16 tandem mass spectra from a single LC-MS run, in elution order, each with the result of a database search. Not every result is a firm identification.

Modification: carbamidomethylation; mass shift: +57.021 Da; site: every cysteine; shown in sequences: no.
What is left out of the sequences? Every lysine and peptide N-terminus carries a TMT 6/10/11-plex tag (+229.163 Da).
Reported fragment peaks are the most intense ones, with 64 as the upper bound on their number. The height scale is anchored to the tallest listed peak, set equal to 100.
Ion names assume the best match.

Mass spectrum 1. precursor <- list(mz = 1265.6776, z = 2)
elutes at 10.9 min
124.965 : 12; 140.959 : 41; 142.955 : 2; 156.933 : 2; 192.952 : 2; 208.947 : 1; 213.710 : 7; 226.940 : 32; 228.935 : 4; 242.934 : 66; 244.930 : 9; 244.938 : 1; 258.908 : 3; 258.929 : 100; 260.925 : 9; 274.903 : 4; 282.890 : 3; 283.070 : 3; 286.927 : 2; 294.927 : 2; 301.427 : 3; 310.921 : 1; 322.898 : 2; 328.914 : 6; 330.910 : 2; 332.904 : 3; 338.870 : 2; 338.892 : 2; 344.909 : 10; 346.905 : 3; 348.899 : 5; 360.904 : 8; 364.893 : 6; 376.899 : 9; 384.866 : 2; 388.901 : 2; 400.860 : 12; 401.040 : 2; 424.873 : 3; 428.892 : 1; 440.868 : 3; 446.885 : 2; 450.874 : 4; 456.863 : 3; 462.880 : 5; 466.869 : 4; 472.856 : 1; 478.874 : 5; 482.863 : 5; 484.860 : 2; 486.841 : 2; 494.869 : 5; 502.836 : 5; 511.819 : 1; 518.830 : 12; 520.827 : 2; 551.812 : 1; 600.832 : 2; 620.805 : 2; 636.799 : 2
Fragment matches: no assignments
Best match: unassigned

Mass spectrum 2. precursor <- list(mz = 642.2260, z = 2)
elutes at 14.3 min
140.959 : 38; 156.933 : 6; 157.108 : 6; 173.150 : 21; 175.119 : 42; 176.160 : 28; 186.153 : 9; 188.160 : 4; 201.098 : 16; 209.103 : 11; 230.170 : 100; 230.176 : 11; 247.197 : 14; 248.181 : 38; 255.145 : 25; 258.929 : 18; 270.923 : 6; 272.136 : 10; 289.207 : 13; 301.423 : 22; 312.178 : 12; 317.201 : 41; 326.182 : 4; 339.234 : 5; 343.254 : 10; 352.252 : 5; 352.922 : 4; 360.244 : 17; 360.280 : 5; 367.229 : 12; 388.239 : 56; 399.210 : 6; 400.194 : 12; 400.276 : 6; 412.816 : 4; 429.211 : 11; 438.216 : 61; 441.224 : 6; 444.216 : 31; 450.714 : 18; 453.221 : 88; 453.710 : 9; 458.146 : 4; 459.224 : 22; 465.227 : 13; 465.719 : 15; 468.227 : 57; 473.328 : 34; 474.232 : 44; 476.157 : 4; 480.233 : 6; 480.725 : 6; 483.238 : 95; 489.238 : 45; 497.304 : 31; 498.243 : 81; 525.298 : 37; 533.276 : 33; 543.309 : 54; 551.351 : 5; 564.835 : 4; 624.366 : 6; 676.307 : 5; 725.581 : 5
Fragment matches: no assignments
Best match: unknown

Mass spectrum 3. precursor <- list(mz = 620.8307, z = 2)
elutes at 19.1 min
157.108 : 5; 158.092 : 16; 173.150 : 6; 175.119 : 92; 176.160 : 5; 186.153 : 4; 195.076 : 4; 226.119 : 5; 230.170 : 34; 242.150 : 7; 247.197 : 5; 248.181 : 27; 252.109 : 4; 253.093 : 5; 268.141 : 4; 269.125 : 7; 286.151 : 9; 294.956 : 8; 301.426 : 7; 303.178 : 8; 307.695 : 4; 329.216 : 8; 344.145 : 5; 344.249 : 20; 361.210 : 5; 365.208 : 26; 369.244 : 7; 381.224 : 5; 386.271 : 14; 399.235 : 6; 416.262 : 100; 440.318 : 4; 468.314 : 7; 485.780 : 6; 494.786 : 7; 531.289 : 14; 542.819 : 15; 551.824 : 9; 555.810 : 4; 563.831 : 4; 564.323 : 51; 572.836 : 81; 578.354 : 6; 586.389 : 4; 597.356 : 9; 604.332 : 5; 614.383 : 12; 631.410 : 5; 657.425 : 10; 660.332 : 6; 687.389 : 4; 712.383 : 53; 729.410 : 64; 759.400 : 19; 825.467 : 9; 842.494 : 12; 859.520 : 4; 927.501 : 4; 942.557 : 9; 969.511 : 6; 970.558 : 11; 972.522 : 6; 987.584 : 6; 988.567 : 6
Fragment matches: no assignments
Best match: no peptide assigned

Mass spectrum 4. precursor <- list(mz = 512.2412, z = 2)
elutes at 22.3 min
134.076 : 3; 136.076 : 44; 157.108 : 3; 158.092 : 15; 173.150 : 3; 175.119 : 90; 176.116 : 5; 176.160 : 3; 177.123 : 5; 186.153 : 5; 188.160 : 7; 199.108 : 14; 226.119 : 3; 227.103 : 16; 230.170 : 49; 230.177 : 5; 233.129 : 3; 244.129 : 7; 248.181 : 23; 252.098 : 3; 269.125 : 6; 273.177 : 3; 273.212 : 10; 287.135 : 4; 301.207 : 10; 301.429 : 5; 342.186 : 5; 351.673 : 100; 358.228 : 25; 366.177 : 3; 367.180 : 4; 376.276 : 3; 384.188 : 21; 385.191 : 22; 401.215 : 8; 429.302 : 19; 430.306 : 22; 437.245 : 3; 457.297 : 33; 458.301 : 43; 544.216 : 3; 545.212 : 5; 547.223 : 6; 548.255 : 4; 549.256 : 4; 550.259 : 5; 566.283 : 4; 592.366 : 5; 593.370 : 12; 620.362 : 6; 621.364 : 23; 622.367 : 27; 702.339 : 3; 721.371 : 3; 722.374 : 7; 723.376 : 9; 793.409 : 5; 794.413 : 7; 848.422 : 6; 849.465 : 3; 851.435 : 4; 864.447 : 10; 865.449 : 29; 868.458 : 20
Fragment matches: no assignments
Best match: unknown

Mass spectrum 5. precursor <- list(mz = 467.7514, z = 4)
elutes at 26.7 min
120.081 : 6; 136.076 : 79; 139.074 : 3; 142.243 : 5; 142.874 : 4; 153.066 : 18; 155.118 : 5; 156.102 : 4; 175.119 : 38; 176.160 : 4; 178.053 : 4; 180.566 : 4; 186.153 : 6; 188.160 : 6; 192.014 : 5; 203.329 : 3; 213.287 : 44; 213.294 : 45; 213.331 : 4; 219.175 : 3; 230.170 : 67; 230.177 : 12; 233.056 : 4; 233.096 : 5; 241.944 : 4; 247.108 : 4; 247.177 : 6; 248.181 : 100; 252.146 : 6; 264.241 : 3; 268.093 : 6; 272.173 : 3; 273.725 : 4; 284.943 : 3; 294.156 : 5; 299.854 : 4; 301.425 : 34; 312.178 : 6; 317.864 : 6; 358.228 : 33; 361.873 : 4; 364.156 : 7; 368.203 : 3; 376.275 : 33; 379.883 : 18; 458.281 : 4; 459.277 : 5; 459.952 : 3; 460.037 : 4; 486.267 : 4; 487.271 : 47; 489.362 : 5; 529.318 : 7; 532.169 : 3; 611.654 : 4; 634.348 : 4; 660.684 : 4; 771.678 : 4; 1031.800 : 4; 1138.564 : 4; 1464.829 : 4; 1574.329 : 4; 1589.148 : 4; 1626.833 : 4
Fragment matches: no assignments
Best match: no confident match

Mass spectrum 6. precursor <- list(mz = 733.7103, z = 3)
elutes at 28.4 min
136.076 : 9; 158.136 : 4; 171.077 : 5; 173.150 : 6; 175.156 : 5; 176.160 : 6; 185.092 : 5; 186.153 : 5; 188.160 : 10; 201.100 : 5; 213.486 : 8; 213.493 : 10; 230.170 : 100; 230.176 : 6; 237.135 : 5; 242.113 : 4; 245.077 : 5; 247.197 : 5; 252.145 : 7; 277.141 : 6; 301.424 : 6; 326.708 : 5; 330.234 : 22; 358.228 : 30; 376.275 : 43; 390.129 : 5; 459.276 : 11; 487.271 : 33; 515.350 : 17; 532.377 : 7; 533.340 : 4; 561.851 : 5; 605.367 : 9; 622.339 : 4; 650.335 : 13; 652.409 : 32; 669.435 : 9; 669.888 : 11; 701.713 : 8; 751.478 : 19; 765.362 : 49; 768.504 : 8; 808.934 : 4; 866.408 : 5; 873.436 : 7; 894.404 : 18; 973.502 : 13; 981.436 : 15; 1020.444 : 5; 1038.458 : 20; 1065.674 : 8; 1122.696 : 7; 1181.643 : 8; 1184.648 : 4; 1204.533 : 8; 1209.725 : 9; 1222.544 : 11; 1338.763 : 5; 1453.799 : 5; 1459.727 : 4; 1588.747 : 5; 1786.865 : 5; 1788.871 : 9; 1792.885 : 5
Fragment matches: no assignments
Best match: unassigned

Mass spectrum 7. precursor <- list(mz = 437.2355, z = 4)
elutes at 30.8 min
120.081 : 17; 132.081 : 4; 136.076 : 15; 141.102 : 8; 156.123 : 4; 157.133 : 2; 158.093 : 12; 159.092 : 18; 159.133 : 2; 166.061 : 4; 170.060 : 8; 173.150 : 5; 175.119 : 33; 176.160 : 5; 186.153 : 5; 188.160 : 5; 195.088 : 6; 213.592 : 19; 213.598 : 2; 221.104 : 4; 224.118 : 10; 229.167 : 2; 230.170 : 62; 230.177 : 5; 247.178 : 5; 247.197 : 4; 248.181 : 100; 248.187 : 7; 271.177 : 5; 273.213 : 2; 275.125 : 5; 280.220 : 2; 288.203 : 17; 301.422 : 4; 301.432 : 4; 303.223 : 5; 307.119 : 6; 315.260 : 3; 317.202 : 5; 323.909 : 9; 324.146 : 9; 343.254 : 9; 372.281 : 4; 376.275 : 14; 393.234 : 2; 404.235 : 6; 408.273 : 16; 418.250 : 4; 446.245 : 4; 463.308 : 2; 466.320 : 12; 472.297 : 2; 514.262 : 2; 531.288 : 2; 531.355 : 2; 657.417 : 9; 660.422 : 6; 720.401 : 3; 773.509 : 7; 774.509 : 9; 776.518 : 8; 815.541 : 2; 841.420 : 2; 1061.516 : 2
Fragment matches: no assignments
Best match: no peptide assigned

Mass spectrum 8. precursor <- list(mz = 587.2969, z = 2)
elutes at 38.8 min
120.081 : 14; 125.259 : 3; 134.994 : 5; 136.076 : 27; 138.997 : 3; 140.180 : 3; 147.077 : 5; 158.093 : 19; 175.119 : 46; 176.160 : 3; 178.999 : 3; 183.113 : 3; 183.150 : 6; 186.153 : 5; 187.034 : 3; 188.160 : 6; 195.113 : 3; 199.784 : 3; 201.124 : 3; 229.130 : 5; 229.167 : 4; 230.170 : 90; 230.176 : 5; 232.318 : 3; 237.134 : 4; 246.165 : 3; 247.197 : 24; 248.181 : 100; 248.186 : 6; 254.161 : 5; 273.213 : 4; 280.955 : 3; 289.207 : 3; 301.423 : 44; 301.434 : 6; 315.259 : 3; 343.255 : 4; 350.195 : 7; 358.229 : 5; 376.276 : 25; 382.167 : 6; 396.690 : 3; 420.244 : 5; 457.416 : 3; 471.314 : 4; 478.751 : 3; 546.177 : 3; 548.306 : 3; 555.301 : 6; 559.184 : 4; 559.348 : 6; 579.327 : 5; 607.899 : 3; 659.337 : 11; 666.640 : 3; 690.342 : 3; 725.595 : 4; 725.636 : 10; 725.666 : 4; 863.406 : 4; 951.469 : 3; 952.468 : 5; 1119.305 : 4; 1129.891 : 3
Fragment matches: no assignments
Best match: unidentified

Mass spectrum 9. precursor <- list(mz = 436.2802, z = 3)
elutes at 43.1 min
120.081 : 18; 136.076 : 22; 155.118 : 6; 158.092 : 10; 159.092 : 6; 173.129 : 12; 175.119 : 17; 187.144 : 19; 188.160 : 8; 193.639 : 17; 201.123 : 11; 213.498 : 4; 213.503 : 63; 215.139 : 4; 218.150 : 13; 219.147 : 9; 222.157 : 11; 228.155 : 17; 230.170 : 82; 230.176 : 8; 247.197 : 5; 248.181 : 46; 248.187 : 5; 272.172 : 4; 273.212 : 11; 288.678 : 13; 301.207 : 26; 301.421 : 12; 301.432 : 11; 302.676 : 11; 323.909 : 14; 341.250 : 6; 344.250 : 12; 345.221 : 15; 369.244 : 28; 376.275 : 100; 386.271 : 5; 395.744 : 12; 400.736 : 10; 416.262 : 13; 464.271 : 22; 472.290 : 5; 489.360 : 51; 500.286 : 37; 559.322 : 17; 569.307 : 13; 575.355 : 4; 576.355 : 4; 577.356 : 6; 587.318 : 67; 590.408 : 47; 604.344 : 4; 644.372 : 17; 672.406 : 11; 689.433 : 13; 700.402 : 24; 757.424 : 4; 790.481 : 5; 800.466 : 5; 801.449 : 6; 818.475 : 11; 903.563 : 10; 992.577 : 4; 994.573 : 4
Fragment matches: 193.639 -> b1^2+ | 230.170 -> whole tag | 302.676 -> b3^2+ | 376.275 -> y1 | 386.271 -> b1 | 400.736 -> b5-H2O^2+ | 489.360 -> y2 | 500.286 -> b2-NH3 | 587.318 -> b3-NH3 | 590.408 -> y3 | 604.344 -> b3 | 700.402 -> b4-NH3 | 790.481 -> a5 | 800.466 -> b5-H2O | 801.449 -> b5-NH3 | 818.475 -> b5
Best match: RMSLTLK, 75%; else none of these, 25%

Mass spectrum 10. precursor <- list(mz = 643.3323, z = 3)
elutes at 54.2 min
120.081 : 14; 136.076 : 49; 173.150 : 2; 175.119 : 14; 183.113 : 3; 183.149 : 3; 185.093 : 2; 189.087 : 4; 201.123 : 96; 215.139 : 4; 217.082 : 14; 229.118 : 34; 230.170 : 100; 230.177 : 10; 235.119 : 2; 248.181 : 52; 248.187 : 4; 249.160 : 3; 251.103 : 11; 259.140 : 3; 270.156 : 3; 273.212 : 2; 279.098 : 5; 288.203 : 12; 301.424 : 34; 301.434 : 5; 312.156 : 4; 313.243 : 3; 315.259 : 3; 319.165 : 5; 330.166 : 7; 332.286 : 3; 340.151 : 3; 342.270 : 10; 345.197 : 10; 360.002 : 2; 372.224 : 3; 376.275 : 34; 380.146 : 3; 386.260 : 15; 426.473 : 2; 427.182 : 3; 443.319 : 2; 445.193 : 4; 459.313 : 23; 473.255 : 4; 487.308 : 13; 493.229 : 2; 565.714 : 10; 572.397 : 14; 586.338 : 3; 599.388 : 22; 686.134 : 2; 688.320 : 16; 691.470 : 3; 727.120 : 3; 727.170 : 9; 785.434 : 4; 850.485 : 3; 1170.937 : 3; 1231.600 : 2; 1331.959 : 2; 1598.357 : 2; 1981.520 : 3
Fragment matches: no assignments
Best match: no peptide assigned

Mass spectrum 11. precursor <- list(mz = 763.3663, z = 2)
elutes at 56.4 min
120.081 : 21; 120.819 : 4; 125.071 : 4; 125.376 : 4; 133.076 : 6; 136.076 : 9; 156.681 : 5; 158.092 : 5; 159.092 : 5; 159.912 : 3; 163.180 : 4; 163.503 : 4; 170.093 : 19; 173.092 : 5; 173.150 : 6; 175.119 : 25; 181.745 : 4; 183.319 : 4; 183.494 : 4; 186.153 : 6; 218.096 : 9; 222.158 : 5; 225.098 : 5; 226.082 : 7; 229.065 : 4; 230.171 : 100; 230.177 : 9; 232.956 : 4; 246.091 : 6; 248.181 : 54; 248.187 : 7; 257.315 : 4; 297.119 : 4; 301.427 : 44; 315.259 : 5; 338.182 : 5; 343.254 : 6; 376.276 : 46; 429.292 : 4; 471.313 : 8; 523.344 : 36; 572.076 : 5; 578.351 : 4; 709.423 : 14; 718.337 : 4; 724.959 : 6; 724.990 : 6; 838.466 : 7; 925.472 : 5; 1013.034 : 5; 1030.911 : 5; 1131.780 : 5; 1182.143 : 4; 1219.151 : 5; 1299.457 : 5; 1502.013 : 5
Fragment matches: no assignments
Best match: none found

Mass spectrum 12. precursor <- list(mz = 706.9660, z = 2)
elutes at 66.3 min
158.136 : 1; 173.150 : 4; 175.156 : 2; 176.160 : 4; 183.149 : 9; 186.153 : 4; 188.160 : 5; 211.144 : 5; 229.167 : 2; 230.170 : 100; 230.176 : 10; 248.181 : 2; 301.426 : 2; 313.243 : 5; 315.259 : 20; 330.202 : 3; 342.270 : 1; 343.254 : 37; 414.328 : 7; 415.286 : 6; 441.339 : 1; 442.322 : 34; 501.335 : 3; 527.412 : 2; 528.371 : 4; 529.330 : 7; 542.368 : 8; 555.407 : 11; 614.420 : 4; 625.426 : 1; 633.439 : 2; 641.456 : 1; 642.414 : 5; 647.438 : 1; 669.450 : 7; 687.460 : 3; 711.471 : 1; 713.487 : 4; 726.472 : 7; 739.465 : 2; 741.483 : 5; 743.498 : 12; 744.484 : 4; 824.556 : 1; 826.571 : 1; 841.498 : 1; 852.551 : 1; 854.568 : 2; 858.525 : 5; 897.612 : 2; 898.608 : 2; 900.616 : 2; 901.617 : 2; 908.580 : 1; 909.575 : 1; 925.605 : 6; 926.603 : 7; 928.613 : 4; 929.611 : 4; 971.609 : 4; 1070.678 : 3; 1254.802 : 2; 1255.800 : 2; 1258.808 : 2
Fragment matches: no assignments
Best match: none found

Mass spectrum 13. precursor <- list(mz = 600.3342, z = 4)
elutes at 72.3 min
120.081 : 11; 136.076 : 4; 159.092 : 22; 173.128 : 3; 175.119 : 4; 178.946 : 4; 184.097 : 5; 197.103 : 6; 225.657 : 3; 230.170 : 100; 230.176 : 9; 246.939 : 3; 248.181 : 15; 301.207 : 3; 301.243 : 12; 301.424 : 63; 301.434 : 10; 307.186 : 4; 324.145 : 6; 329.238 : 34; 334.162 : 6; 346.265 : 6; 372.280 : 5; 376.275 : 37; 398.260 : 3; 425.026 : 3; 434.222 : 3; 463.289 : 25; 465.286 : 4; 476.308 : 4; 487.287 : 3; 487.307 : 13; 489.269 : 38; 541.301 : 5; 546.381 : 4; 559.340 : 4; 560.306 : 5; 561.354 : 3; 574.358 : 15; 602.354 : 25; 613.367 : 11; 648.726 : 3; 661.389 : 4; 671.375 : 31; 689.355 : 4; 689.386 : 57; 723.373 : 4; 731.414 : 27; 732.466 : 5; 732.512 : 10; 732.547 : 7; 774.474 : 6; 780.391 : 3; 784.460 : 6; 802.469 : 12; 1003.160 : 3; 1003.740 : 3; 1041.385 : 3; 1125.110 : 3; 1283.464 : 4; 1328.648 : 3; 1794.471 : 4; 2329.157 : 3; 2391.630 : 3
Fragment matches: no assignments
Best match: no reliable match

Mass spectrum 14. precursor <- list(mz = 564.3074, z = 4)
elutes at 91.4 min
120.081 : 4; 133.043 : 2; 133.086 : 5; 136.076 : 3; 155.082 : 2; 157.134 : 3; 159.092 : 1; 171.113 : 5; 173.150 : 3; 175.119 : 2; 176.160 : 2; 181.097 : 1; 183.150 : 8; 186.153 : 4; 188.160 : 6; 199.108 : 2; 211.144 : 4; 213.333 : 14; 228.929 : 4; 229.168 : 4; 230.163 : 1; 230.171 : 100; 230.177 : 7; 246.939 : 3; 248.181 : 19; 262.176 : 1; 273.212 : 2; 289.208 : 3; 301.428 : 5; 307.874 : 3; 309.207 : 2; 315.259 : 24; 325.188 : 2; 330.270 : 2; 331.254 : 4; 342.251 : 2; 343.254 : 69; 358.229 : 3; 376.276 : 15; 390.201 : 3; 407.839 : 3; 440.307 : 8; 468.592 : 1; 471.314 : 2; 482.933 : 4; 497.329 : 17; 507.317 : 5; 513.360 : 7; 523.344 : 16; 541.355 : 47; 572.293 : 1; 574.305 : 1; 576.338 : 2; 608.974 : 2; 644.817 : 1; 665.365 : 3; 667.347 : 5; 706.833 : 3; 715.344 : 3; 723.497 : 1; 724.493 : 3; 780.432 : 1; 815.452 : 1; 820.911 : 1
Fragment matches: no assignments
Best match: no confident match

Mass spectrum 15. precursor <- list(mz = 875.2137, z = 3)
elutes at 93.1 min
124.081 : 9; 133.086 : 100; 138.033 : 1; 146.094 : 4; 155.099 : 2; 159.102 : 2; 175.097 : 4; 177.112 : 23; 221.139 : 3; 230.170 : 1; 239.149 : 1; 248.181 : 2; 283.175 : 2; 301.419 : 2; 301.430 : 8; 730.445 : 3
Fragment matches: no assignments
Best match: no reliable match

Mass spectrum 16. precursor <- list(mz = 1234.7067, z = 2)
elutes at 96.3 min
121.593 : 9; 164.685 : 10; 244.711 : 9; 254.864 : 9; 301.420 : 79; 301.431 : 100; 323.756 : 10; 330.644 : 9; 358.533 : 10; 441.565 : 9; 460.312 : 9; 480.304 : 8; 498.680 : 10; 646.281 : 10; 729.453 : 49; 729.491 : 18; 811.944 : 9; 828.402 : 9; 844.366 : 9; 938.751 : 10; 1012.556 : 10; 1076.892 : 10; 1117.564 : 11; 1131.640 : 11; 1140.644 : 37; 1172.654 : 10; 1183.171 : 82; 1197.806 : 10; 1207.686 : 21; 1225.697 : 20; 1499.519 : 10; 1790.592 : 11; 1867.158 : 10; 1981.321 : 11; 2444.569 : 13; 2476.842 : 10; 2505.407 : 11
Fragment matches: no assignments
Best match: none found

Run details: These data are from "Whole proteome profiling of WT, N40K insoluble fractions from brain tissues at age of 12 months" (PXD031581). The sample is from Mus musculus. Conditions of this sample: run type: fraction series; material: hippocampus; time: 12 months of age; extract: RIPA-insoluble fraction (8 M urea, 2% SDS); tmt mix: wild type and N40K transgenic; fraction: 33. enzyme=trypsin. The instrument in this experiment was Q Exactive HF; ions were fragmented by HCD.